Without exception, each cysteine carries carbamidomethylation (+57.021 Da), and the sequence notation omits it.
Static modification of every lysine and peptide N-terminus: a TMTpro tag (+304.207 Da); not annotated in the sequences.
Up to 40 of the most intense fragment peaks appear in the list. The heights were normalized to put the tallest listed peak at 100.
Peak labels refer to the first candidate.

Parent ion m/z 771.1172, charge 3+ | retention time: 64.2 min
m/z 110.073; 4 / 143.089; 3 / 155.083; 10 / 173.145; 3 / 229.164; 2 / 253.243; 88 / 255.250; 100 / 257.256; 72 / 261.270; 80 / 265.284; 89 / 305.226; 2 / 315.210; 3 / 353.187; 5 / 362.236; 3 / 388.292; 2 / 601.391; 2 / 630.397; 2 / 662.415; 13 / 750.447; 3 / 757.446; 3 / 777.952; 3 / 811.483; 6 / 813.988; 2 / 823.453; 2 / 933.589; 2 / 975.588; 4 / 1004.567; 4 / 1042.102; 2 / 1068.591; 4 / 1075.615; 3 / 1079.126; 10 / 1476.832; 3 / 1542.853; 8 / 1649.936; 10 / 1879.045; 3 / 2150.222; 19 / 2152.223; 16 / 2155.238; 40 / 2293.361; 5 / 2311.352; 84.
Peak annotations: b1 (362.236), y3 (662.415), b5 (757.446), y9^2 (777.952), b11 (1649.936), parent (2311.352)
Ranking: {"GPGIQSGTTNKPNK": 0.40, "anything else": 0.60}
Precursor neutral mass: 2310.330 Da

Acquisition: organism=Cricetulus griseus. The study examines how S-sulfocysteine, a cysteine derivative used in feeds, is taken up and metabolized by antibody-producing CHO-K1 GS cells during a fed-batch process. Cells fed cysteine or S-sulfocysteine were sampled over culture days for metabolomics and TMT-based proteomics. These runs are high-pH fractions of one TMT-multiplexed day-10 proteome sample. Experimental condition: run type: fraction series; strain: CHO-K1 GS; material: cells; extract: tryptic peptides, high pH reversed-phase fraction; fraction: fraction 4. The digesting enzyme was trypsin. Source instrument: timsTOF Pro.